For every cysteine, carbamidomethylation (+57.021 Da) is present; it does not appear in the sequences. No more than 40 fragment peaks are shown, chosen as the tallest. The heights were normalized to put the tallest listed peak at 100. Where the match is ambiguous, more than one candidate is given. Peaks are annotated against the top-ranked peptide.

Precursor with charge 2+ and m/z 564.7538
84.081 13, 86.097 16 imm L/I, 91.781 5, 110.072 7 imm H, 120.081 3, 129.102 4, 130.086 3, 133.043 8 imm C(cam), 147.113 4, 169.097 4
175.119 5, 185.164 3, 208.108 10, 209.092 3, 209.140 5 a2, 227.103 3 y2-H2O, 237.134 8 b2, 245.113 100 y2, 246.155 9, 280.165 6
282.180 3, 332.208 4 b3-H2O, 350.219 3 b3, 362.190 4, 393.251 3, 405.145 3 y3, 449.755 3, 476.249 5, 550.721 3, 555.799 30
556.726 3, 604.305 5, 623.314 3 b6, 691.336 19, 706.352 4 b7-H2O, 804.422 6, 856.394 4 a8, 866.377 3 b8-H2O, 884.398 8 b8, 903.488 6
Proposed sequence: HVLGTDTCPE
Confidence: very strong, 99%
Other possibilities: none in contention
Formula: C46H73N13O18S
Monoisotopic mass: 1127.4917 Da
Error: +1.2 ppm
Bond coverage: 5 of 9
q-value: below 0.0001
From protein: Predicted gene 5938 (Gm5938, A2AEN9)
Location: 154-163
Neutral mass: 1127.493 Da
Probably mixed in: QPVLSQTEAR (2+, m/z 564.80): y1 175.119, y2 246.155, y4 476.249, y5 604.305, y6 691.336, y7 804.422, y8 903.488

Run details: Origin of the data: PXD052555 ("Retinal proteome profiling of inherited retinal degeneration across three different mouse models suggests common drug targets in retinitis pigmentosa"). Material from Mus musculus was analysed. Proteins were proteolysed with trypsin. Data were collected with HCD fragmentation on Q Exactive.